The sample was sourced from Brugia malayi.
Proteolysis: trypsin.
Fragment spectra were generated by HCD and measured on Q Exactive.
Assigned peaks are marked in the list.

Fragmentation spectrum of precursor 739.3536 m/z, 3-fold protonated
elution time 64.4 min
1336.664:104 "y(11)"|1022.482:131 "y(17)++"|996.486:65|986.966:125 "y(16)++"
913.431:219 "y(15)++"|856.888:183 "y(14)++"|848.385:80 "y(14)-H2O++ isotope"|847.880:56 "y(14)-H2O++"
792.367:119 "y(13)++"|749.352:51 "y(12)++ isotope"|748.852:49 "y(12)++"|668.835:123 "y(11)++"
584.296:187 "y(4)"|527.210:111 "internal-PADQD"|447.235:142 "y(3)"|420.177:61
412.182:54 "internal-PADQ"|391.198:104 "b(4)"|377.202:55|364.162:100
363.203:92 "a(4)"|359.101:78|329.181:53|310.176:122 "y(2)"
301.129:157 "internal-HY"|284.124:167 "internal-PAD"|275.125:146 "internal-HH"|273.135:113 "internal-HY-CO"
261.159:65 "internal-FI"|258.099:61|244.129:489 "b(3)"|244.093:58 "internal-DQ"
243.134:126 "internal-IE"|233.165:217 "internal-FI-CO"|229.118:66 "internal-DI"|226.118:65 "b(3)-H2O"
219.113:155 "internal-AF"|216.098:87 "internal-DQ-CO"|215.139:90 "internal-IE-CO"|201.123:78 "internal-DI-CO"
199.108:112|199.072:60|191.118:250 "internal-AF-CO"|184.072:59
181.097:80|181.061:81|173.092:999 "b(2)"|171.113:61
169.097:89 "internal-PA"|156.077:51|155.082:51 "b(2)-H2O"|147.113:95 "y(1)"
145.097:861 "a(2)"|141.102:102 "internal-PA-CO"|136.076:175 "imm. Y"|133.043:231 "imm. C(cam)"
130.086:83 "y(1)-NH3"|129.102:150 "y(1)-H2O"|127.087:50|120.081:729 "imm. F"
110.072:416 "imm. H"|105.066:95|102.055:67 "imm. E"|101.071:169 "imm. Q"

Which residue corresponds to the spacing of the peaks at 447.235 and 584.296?
The distance between the peaks is 137.061, which fits the residue mass of histidine (H), 137.059.

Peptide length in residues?
Peptide length = 19 residues.

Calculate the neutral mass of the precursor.
(m/z − 1.00728) × 3 = 2215.039 Da.

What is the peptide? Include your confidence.
TAAFIESC[Carbamidomethyl]PADQDILHHYK
Confidence in the match: 0.99

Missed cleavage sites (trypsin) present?
It has none.

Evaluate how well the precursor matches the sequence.
We calculate m/z 739.3529, so the error is +1.0 ppm.